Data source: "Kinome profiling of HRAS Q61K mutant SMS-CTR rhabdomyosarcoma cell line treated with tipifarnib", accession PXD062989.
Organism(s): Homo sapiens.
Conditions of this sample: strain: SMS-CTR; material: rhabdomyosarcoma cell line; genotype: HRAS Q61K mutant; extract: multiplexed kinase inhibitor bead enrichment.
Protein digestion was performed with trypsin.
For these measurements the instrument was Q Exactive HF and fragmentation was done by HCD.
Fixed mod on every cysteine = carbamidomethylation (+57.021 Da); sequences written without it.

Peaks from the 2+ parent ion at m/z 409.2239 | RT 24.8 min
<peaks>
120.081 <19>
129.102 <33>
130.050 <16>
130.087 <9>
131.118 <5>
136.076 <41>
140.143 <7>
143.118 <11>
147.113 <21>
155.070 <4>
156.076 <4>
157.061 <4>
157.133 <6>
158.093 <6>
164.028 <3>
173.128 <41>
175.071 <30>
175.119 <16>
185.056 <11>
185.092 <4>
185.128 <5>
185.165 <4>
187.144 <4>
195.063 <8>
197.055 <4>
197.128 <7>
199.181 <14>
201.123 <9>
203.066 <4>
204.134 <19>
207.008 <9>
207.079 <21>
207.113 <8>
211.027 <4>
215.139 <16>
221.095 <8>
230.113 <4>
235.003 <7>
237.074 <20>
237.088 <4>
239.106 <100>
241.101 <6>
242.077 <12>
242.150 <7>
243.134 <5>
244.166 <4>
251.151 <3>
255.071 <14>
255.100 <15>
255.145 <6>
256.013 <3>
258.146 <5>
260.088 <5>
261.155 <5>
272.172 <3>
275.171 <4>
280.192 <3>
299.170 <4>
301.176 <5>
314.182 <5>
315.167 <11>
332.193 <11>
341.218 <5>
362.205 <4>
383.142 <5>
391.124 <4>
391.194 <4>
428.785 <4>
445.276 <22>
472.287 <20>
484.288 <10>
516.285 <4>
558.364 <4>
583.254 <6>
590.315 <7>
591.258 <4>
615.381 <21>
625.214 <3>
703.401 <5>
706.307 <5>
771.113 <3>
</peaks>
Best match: DSGLLQGK
Assignment confidence: almost certain, 99%
Mods: none
Elemental formula: C34H60N10O13
Bonds covered: 6 of 7
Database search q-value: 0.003
Protein: Ribosyldihydronicotinamide dehydrogenase [quinone] (NQO2, P16083)
Residues: 134-141
Species: Homo sapiens
Order taken from the database: D1-S2
Fragment assignments: 129.102 (y1-H2O), 130.087 (y1-NH3), 147.113 (y1), 175.071 (a2), 185.056 (b2-H2O), 203.066 (b2), 204.134 (y2), 242.077 (b3-H2O), 258.146 (SGL internal), 260.088 (b3), 299.170 (LQG internal), 314.182 (y3-H2O), 315.167 (y3-NH3), 332.193 (y3), 445.276 (y4), 558.364 (y5), 615.381 (y6)